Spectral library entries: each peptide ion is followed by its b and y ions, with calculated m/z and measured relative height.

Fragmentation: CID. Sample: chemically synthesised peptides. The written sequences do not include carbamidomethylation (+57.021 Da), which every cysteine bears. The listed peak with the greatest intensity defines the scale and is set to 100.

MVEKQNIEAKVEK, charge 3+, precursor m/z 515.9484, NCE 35
147.113 ... 1 y1 | 188.116 ... 1 y3++ | 231.116 ... 10 b2 | 252.163 ... 1 y4++ | 276.155 ... 2 y2 |
287.682 ... 6 y5++ | 308.660 ... 1 b5++ | 352.203 ... 7 y6++ | 360.159 ... 3 b3 | 365.681 ... 2 b6++ |
375.224 ... 4 y3 | 408.745 ... 18 y7++ | 422.223 ... 4 b7++ | 465.766 ... 2 y8++ | 486.745 ... 6 b8++ |
488.254 ... 10 b4 | 503.319 ... 19 y4 | 522.263 ... 1 b9++ | 529.796 ... 3 y9++ | 574.356 ... 15 y5 |
586.311 ... 4 b10++ | 593.843 ... 16 y10++ | 616.312 ... 3 b5 | 635.845 ... 4 b11++ | 658.364 ... 100 y11++ |
700.366 ... 25 b12++ | 703.398 ... 34 y6 | 707.899 ... 53 y12++ | 730.355 ... 10 b6 | 816.483 ... 3 y7 |
843.439 ... 4 b7 | 930.525 ... 1 y8 | 972.482 ... 2 b8 | 1043.519 ... 2 b9 | 1058.584 ... 1 y9 |
1171.614 ... 1 b10

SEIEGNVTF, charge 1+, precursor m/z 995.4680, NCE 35
330.166 ... 2 b3 | 366.202 ... 1 y3 | 459.209 ... 5 b4 | 480.245 ... 1 y4 | 516.230 ... 1 b5 |
537.267 ... 5 y5 | 630.273 ... 12 b6 | 666.309 ... 23 y6 | 729.341 ... 100 b7 | 779.393 ... 14 y7 |
830.389 ... 64 b8 | 908.436 ... 1 y8

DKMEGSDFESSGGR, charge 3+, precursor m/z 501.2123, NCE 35
145.085 ... 1 y3++ | 175.119 ... 4 y1 | 188.601 ... 1 y4++ | 232.117 ... 13 y5++ | 232.140 ... 13 y2 |
244.129 ... 6 b2 | 252.610 ... 1 b4++ | 281.121 ... 1 b5++ | 289.162 ... 37 y3 | 296.638 ... 4 y6++ |
324.637 ... 1 b6++ | 370.172 ... 16 y7++ | 375.170 ... 4 b3 | 376.194 ... 36 y4 | 382.150 ... 9 b7++ |
427.686 ... 13 y8++ | 455.684 ... 26 b8++ | 463.226 ... 100 y5 | 471.202 ... 5 y9++ | 504.212 ... 4 b4 |
520.206 ... 58 b9++ | 561.234 ... 4 b5 | 563.721 ... 35 b10++ | 564.234 ... 35 y11++ | 592.269 ... 28 y6 |
607.237 ... 28 b11++ | 629.754 ... 7 y12++ | 635.748 ... 5 b12++ | 648.266 ... 10 b6 | 739.337 ... 5 y7 |
763.293 ... 31 b7 | 854.364 ... 2 y8 | 910.361 ... 14 b8 | 998.417 ... 1 y10 | 1039.404 ... 7 b9 |
1126.436 ... 1 b10 | 1127.460 ... 1 y11

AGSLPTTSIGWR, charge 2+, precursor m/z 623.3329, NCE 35
175.119 ... 1 y1 | 216.098 ... 3 b3 | 329.182 ... 8 b4 | 360.195 ... 1 y6++ | 361.198 ... 3 y2 |
418.220 ... 10 y3 | 426.235 ... 1 b5 | 459.246 ... 24 y8++ | 515.788 ... 10 y9++ | 527.282 ... 2 b6 |
531.304 ... 51 y4 | 559.304 ... 8 y10++ | 618.336 ... 4 y5 | 628.330 ... 1 b7 | 715.362 ... 3 b8 |
719.383 ... 5 y6 | 820.431 ... 6 y7 | 828.446 ... 3 b9 | 885.468 ... 2 b10 | 917.484 ... 100 y8 |
1030.568 ... 1 y9 | 1071.547 ... 2 b11 | 1117.600 ... 1 y10 | 1174.621 ... 1 y11

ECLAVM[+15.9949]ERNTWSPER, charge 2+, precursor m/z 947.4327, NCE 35
290.081 ... 5 b2 | 401.214 ... 40 y3 | 403.165 ... 11 b3 | 445.212 ... 5 y7++ | 474.202 ... 24 b4 |
488.246 ... 56 y4 | 503.228 ... 5 b8++ | 523.262 ... 61 y8++ | 560.250 ... 9 b9++ | 573.270 ... 28 b5 |
587.784 ... 22 y9++ | 661.301 ... 9 y10++ | 674.326 ... 65 y5 | 720.305 ... 12 b6 | 746.354 ... 28 y12++ |
747.329 ... 23 b12++ | 775.373 ... 37 y6 | 802.896 ... 38 y13++ | 849.348 ... 18 b7 | 860.377 ... 9 b14++ |
889.416 ... 78 y7 | 1005.449 ... 13 b8 | 1045.517 ... 100 y8 | 1119.492 ... 21 b9 | 1174.560 ... 10 y9 |
1220.540 ... 10 b10 | 1321.595 ... 10 y10 | 1406.619 ... 18 b11 | 1491.701 ... 4 y12 | 1493.651 ... 49 b12 |
1590.704 ... 2 b13 | 1719.746 ... 61 b14

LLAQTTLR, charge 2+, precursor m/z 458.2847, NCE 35
175.119 ... 2 y1 | 227.175 ... 34 b2 | 288.203 ... 4 y2 | 298.213 ... 7 b3 | 309.682 ... 1 y5++ |
345.201 ... 5 y6++ | 389.251 ... 6 y3 | 401.743 ... 3 y7++ | 426.271 ... 6 b4 | 490.298 ... 16 y4 |
527.319 ... 2 b5 | 618.357 ... 17 y5 | 628.366 ... 2 b6 | 689.394 ... 100 y6 | 741.451 ... 2 b7 |
802.478 ... 4 y7

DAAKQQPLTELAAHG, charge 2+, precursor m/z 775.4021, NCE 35
213.098 ... 1 y2 | 258.108 ... 2 b3 | 284.135 ... 5 y3 | 355.172 ... 6 y4 | 370.190 ... 1 b7++ |
386.203 ... 6 b4 | 406.219 ... 1 y8++ | 454.745 ... 2 y9++ | 468.257 ... 9 y5 | 477.256 ... 1 b9++ |
514.262 ... 20 b5 | 541.777 ... 2 b10++ | 582.804 ... 2 y11++ | 597.299 ... 8 y6 | 598.320 ... 4 b11++ |
633.838 ... 3 b12++ | 642.321 ... 26 b6 | 646.852 ... 29 y12++ | 669.357 ... 4 b13++ | 682.370 ... 23 y13++ |
698.347 ... 12 y7 | 717.889 ... 64 y14++ | 737.886 ... 36 b14++ | 739.373 ... 10 b7 | 811.431 ... 3 y8 |
852.457 ... 7 b8 | 908.484 ... 100 y9 | 953.505 ... 5 b9 | 1036.542 ... 26 y10 | 1082.548 ... 7 b10 |
1164.601 ... 30 y11 | 1195.632 ... 6 b11 | 1266.669 ... 10 b12 | 1292.696 ... 2 y12 | 1337.706 ... 28 b13 |
1363.733 ... 1 y13

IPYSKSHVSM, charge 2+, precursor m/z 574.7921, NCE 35
211.144 ... 4 b2 | 237.090 ... 7 y2 | 295.171 ... 1 b5++ | 336.159 ... 1 y3 | 374.207 ... 2 b3 |
388.192 ... 1 y7++ | 407.216 ... 1 b7++ | 456.751 ... 22 b8++ | 461.239 ... 2 b4 | 469.724 ... 12 y8++ |
473.218 ... 1 y4 | 500.267 ... 18 b9++ | 518.250 ... 100 y9++ | 560.250 ... 3 y5 | 589.334 ... 1 b5 |
676.366 ... 1 b6 | 688.345 ... 2 y6 | 775.377 ... 8 y7 | 813.425 ... 3 b7 | 912.494 ... 8 b8 |
938.440 ... 14 y8 | 999.526 ... 1 b9 | 1035.493 ... 3 y9

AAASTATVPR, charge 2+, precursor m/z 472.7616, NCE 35
143.081 ... 7 b2 | 175.119 ... 7 y1 | 214.119 ... 19 b3 | 272.166 ... 100 y5++ | 272.172 ... 100 y2 |
301.151 ... 15 b4 | 322.690 ... 1 y6++ | 366.206 ... 11 y7++ | 371.240 ... 37 y3 | 402.198 ... 41 b5 |
437.243 ... 26 y9++ | 473.235 ... 1 b6 | 543.325 ... 68 y5 | 574.283 ... 15 b7 | 644.373 ... 36 y6 |
673.352 ... 32 b8 | 731.405 ... 32 y7 | 770.404 ... 1 b9 | 802.442 ... 26 y8 | 873.479 ... 1 y9

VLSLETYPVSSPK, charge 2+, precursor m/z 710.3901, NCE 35
213.160 ... 8 b2 | 244.166 ... 6 y2 | 300.192 ... 13 b3 | 331.198 ... 9 y3 | 413.276 ... 7 b4 |
418.230 ... 11 y4 | 439.735 ... 1 y8++ | 504.256 ... 3 y9++ | 517.298 ... 3 y5 | 542.318 ... 27 b5 |
560.798 ... 3 y10++ | 604.314 ... 31 y11++ | 614.351 ... 84 y6 | 643.366 ... 22 b6 | 660.856 ... 7 y12++ |
777.414 ... 84 y7 | 806.429 ... 23 b7 | 878.462 ... 100 y8 | 903.482 ... 1 b8 | 1002.551 ... 6 b9 |
1007.504 ... 96 y9 | 1089.583 ... 6 b10 | 1120.589 ... 24 y10 | 1176.615 ... 5 b11 | 1207.620 ... 76 y11 |
1273.667 ... 1 b12 | 1320.705 ... 1 y12

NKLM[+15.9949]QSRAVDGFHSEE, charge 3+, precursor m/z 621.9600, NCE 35
243.145 ... 8 b2 | 251.101 ... 5 y4++ | 252.136 ... 2 b4++ | 277.103 ... 3 y2 | 316.165 ... 2 b5++ |
353.146 ... 4 y6++ | 356.229 ... 10 b3 | 364.135 ... 7 y3 | 437.732 ... 6 b7++ | 460.193 ... 8 y8++ |
473.250 ... 7 b8++ | 495.712 ... 6 y9++ | 501.194 ... 28 y4 | 503.265 ... 7 b4 | 522.785 ... 26 b9++ |
580.298 ... 75 b10++ | 608.809 ... 6 b11++ | 631.323 ... 2 b5 | 648.262 ... 4 y5 | 681.308 ... 11 y12++ |
682.343 ... 15 b12++ | 705.284 ... 35 y6 | 750.872 ... 50 b13++ | 754.825 ... 27 y13++ | 794.388 ... 16 b14++ |
811.367 ... 100 y14++ | 820.311 ... 22 y7 | 858.910 ... 10 b15++ | 874.456 ... 32 b7 | 875.415 ... 5 y15++ |
919.379 ... 3 y8 | 945.493 ... 3 b8 | 990.416 ... 4 y9 | 1044.562 ... 16 b9 | 1146.517 ... 1 y10 |
1159.589 ... 1 b10 | 1216.610 ... 1 b11 | 1233.549 ... 1 y11 | 1361.608 ... 1 y12 | 1363.679 ... 1 b12

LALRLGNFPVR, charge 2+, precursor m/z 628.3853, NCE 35
175.119 ... 1 y1 | 185.128 ... 5 b2 | 274.187 ... 3 y2 | 284.202 ... 3 b5++ | 298.213 ... 6 b3 |
345.190 ... 1 y6++ | 371.240 ... 23 y3 | 443.269 ... 5 b8++ | 454.314 ... 33 b4 | 479.783 ... 15 y8++ |
491.795 ... 6 b9++ | 518.309 ... 24 y4 | 536.325 ... 15 y9++ | 541.329 ... 6 b10++ | 567.398 ... 9 b5 |
571.843 ... 15 y10++ | 624.419 ... 1 b6 | 632.352 ... 2 y5 | 689.373 ... 76 y6 | 738.462 ... 25 b7 |
802.457 ... 100 y7 | 885.531 ... 82 b8 | 958.558 ... 2 y8 | 982.583 ... 3 b9 | 1071.642 ... 1 y9 |
1081.652 ... 75 b10